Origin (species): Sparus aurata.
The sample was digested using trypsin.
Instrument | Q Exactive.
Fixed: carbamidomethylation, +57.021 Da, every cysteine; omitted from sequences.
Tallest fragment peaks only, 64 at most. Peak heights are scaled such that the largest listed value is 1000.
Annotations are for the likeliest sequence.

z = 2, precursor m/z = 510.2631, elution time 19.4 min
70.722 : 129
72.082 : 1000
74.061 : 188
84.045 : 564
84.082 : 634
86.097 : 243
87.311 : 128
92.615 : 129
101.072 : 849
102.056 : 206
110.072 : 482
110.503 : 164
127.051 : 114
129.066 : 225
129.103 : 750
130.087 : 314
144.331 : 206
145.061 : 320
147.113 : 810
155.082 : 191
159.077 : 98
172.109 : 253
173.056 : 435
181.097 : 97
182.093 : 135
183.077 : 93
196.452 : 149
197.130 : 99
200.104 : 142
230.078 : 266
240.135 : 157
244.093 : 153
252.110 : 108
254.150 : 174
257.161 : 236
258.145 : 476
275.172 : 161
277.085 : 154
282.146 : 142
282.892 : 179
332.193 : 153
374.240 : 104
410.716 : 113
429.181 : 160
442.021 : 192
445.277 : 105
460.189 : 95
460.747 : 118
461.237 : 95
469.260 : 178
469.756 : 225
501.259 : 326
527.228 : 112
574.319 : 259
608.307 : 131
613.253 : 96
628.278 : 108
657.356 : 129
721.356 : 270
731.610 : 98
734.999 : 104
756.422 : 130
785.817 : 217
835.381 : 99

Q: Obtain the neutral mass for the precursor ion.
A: 1018.512 Da, from (m/z − 1.00728) × 2.

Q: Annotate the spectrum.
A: 147.113 y1, 275.172 y2, 374.240 y3, 445.277 y4, 574.319 y5, 721.356 y6, 410.716 y7(2+), 200.104 b2, 129.103 y1-H2O, 130.087 y1-NH3, 257.161 y2-H2O, 258.145 y2-NH3, 657.356 y6-CH4SO, 756.422 y7-CH4SO, 182.093 b2-H2O, 183.077 b2-NH3, 282.146 b3-NH3, 429.181 b4-NH3, 628.278 b6-H2O, 101.072 a1, 172.109 a2, 501.259 p-H2O(2+), 72.082 V immonium, 84.045 E-H2O immonium, 84.082 K-NH3 immonium, 102.056 E immonium

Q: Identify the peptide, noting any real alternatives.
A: QAVM[Oxidation]EAVQK, probability 99%

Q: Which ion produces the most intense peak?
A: The peak at m/z 72.082 belongs to V immonium, i.e. the immonium ion of valine.

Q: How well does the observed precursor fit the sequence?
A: Error in ppm: -0.1 (calculated m/z 510.2631).

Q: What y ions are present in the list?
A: y1, y2, y3, y4, y5, y6 and y7.